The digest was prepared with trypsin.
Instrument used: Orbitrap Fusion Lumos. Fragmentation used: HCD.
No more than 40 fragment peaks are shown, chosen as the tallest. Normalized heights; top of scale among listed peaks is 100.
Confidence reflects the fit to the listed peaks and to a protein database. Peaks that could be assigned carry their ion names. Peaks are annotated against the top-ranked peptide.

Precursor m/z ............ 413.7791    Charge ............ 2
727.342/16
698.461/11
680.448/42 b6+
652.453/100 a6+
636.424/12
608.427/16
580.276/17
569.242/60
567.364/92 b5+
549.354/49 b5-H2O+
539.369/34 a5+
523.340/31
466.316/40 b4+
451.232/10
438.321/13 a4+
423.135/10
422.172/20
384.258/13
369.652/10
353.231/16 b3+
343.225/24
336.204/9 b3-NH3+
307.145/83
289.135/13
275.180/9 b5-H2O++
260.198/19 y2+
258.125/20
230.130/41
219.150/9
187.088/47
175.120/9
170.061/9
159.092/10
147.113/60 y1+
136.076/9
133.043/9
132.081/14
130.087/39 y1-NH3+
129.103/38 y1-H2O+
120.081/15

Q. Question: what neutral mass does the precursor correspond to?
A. Applying (m/z − 1.00728) × 2 yields 825.544 Da.

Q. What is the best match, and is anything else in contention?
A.
1. VPRLTIK [very strong]

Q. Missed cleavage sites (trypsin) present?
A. The number of missed sites is 1: after R3.

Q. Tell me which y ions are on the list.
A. y1 and y2.